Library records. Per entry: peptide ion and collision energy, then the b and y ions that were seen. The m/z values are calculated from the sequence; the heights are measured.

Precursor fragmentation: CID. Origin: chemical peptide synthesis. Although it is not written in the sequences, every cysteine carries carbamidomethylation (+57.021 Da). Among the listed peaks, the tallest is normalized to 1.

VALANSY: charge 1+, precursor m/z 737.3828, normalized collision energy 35
269.113(0.080) <y2>
284.197(0.172) <b3>
355.234(0.379) <b4>
383.156(0.333) <y3>
454.193(0.287) <y4>
469.277(0.839) <b5>
556.309(0.816) <b6>
567.277(1.000) <y5>
638.314(0.046) <y6>

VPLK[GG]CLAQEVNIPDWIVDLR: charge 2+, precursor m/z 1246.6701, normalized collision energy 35
502.298(0.040) <y4>
552.350(0.040) <b4>
615.382(0.010) <y5>
734.893(0.020) <y12++>
801.462(0.180) <y6>
825.465(0.020) <b6>
834.441(0.020) <y14++>
846.443(0.010) <b14++>
896.502(0.050) <b7>
916.489(0.030) <y7>
996.025(0.010) <b16++>
1013.541(1.000) <y8>
1024.561(0.060) <b8>
1092.068(0.060) <y17++>
1126.625(0.120) <y9>
1148.609(0.030) <y18++>
1153.603(0.080) <b9>
1159.614(0.010) <b19++>
1197.136(0.040) <y19++>
1252.672(0.010) <b10>
1339.737(0.090) <y11>
1366.715(0.090) <b11>
1468.779(0.110) <y12>
1479.799(0.660) <b12>
1576.852(0.040) <b13>
1596.838(0.110) <y13>
1667.875(0.050) <y14>
1691.879(0.020) <b14>
1877.958(0.070) <b15>
1940.990(0.040) <y16>
1991.042(0.010) <b16>

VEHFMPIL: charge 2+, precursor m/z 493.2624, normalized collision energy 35
245.186(0.050) <y2>
342.239(0.380) <y3>
366.177(0.010) <b3>
371.173(0.240) <b6++>
427.715(1.000) <b7++>
443.728(0.010) <y7++>
473.279(0.030) <y4>
513.246(0.030) <b4>
620.348(0.010) <y5>
644.286(0.470) <b5>
741.339(0.070) <b6>
757.407(0.020) <y6>
854.423(0.920) <b7>

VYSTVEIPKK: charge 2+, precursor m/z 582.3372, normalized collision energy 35
263.139(0.190) <b2>
275.208(0.010) <y2>
350.171(0.050) <b3>
357.231(0.010) <y6++>
372.261(0.270) <y3>
407.755(0.010) <y7++>
451.219(0.210) <b4>
485.345(0.200) <y4>
509.284(0.020) <b9++>
532.803(0.240) <y9++>
550.287(0.100) <b5>
614.387(0.310) <y5>
679.330(0.050) <b6>
713.456(0.220) <y6>
792.414(0.070) <b7>
814.503(0.220) <y7>
901.535(1.000) <y8>
1017.562(0.020) <b9>
1064.599(0.050) <y9>

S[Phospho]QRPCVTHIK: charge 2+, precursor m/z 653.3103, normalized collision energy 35
260.197(0.050) <y2>
296.064(0.020) <b2>
379.205(0.010) <y6++>
397.256(0.060) <y3>
452.165(0.190) <b3>
455.186(0.010) <b7++>
498.303(0.040) <y4>
505.782(0.270) <y8++>
523.716(0.190) <b8++>
549.218(0.010) <b4>
569.811(1.000) <y9++>
580.258(0.170) <b9++>
597.372(0.120) <y5>
808.317(0.040) <b6>
854.455(0.190) <y7>
909.365(0.020) <b7>
1046.424(0.050) <b8>
1159.508(0.080) <b9>

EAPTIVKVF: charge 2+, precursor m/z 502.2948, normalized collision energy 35
166.086(0.070) <y1>
201.087(0.020) <b2>
265.155(0.040) <y2>
393.250(0.300) <y3>
402.255(1.000) <y7++>
419.755(0.020) <b8++>
437.773(0.010) <y8++>
492.318(0.320) <y4>
512.271(0.020) <b5>
605.402(0.040) <y5>
611.340(0.040) <b6>
706.450(0.020) <y6>
739.435(0.030) <b7>
803.503(0.100) <y7>
838.503(0.080) <b8>

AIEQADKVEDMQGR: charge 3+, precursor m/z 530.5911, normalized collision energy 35
185.128(0.090) <b2>
232.140(0.070) <y2>
246.123(0.020) <y4++>
303.637(0.040) <y5++>
314.171(0.040) <b3>
360.199(0.130) <y3>
368.158(0.040) <y6++>
378.698(0.020) <b7++>
417.692(0.020) <y7++>
428.232(0.050) <b8++>
442.230(0.030) <b4>
481.740(0.040) <y8++>
491.239(0.100) <y4>
492.753(0.160) <b9++>
513.267(0.060) <b5>
539.253(0.050) <y9++>
550.267(0.120) <b10++>
574.772(0.190) <y10++>
606.266(0.310) <y5>
615.787(0.060) <b11++>
628.294(0.030) <b6>
638.801(0.280) <y11++>
679.816(0.060) <b12++>
703.322(1.000) <y12++>
735.309(0.160) <y6>
756.389(0.100) <b7>
834.377(0.010) <y7>
855.457(0.080) <b8>
984.500(0.020) <b9>
1099.527(0.020) <b10>

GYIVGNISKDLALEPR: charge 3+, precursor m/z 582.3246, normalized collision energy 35
175.119(0.020) <y1>
221.092(0.020) <b2>
257.653(0.020) <y4++>
272.172(0.210) <y2>
293.171(0.010) <y5++>
334.176(0.040) <b3>
349.713(0.020) <y6++>
401.214(0.290) <y3>
433.245(0.040) <b4>
466.764(0.010) <b9++>
471.274(0.020) <y8++>
490.266(0.030) <b5>
514.298(0.770) <y4>
524.277(0.110) <b10++>
571.332(0.050) <y10++>
604.309(0.010) <b6>
616.338(1.000) <b12++>
628.354(0.060) <y11++>
656.865(0.190) <y12++>
672.880(0.460) <b13++>
698.420(0.020) <y6>
706.399(0.180) <y13++>
717.393(0.030) <b7>
737.401(0.220) <b14++>
762.941(0.130) <y14++>
785.927(0.010) <b15++>
813.446(0.020) <y7>
844.473(0.010) <y15++>
1047.547(0.080) <b10>
1160.631(0.010) <b11>
1231.668(0.010) <b12>

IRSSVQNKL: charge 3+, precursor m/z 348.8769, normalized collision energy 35
132.102(0.038) <y1>
222.632(0.051) <b4++>
251.653(0.256) <y4++>
260.197(0.026) <y2>
270.192(0.026) <b2>
272.166(0.385) <b5++>
301.187(0.038) <y5++>
336.195(0.359) <b6++>
357.224(0.013) <b3>
374.240(0.295) <y3>
388.219(0.026) <y7++>
393.217(0.064) <b7++>
444.257(0.256) <b4>
457.264(0.244) <b8++>
466.270(0.205) <y8++>
502.298(1.000) <y4>
543.325(0.231) <b5>

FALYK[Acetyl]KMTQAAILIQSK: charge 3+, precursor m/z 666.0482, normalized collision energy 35
219.113(0.070) <b2>
234.145(0.060) <y2>
294.689(0.030) <y5++>
332.197(0.090) <b3>
333.186(0.020) <b5++>
351.231(0.060) <y6++>
362.203(0.100) <y3>
386.750(0.030) <y7++>
397.234(0.050) <b6++>
422.269(0.030) <y8++>
462.754(0.060) <b7++>
475.287(0.610) <y4>
486.298(0.070) <y9++>
495.260(0.090) <b4>
513.278(0.110) <b8++>
536.822(0.100) <y10++>
577.307(0.210) <b9++>
588.372(0.670) <y5>
602.342(0.120) <y11++>
612.826(0.410) <b10++>
648.344(1.000) <b11++>
701.456(0.710) <y6>
704.886(0.490) <b12++>
751.442(0.350) <y13++>
761.429(0.540) <b13++>
772.493(0.430) <y7>
793.461(0.060) <b6>
817.971(0.200) <b14++>
832.974(0.620) <y14++>
843.530(0.360) <y8>
882.000(0.100) <b15++>
889.516(0.650) <y15++>
924.501(0.190) <b7>
925.516(0.270) <b16++>
971.588(0.100) <y9>
1025.549(0.060) <b8>
1072.636(0.060) <y10>
1153.607(0.040) <b9>
1203.677(0.020) <y11>
1224.645(0.010) <b10>
1295.682(0.040) <b11>

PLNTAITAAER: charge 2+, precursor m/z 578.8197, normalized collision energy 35
175.119(0.050) <y1>
211.144(0.150) <b2>
304.162(0.040) <y2>
325.187(0.230) <b3>
366.206(0.040) <y7++>
375.199(0.110) <y3>
426.235(0.130) <b4>
446.236(0.210) <y4>
473.751(0.040) <y9++>
497.272(0.300) <b5>
530.293(0.030) <y10++>
547.283(0.580) <y5>
610.356(0.160) <b6>
660.367(1.000) <y6>
711.404(0.050) <b7>
731.405(0.540) <y7>
782.441(0.030) <b8>
832.452(0.350) <y8>
853.478(0.020) <b9>
946.495(0.860) <y9>
982.520(0.050) <b10>
1059.579(0.070) <y10>

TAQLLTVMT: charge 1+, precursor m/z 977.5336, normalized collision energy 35
527.319(0.171) <b5>
628.366(0.200) <b6>
727.435(1.000) <b7>
805.449(0.057) <y7>
858.475(1.000) <b8>

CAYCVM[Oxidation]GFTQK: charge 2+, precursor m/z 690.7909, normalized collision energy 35
232.075(0.230) <b2>
275.171(0.050) <y2>
376.219(0.370) <y3>
395.138(0.520) <b3>
493.725(0.030) <y8++>
523.287(0.120) <y4>
555.169(0.160) <b4>
575.257(0.470) <y9++>
580.309(0.610) <y5>
610.776(0.040) <y10++>
654.237(0.320) <b5>
727.344(0.700) <y6>
801.273(0.320) <b6>
826.413(0.610) <y7>
858.294(0.060) <b7>
986.443(1.000) <y8>
1005.363(0.390) <b8>
1106.410(0.100) <b9>
1149.507(0.930) <y9>
1220.544(0.010) <y10>
1234.469(0.120) <b10>